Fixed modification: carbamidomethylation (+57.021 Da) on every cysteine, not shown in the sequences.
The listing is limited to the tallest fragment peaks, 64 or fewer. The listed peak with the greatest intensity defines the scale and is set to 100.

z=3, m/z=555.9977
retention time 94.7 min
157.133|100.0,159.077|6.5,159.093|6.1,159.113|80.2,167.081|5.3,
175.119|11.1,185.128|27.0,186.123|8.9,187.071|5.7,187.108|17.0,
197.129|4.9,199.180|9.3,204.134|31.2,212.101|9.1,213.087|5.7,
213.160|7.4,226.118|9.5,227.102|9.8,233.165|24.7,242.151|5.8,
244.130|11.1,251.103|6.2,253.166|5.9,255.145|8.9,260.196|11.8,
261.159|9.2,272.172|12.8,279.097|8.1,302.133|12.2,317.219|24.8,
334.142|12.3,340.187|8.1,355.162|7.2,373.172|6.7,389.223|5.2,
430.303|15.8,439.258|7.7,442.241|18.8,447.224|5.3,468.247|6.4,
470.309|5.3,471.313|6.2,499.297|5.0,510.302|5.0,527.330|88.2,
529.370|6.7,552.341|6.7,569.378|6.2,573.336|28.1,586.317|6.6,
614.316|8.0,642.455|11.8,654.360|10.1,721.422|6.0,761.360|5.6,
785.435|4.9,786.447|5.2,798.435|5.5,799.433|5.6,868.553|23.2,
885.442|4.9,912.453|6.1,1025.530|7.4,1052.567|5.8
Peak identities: 157.133 [a2]; 159.113 [y3 2+]; 204.134 [y2]; 185.128 [b2]; 317.219 [y3]; 868.553 [y8]; 187.108 [y2-NH3]; 430.303 [y4]; 642.455 [y6]; 186.123 [y2-H2O]; 340.187 [PQ(deam)L internal]; 439.258 [PQ(deam)LV internal]; 355.162 [EQP internal]; 373.172 [DKE internal]; 552.341 [PQ(deam)LVI internal]; 529.370 [y5]; 468.247 [QPQ(deam)L internal]; 799.433 [b7 iso1]; 798.435 [b7]
Possible identities:
1. ALIDKEQPQ(deam)LVILGK - confident
PTMs: deamidation on Q9
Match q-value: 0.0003
From protein: Electron transfer flavoprotein subunit beta (etfB, Q1LQF3)
Protein positions: 121-135
Organism: Cupriavidus metallidurans
Order taken from the database: A1-L2, I3-Q7, P8-Q9, G14-K15

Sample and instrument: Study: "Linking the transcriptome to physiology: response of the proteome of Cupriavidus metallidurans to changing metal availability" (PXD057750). Sample origin: Cupriavidus metallidurans CH34. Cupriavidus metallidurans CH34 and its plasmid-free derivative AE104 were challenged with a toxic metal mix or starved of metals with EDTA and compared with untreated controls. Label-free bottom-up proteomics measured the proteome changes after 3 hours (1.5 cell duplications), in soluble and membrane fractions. The sample: medium: Tris-buffered mineral salt medium with sodium gluconate. Protease used: trypsin. The instrument in this experiment was Orbitrap Exploris 480; ions were fragmented by HCD.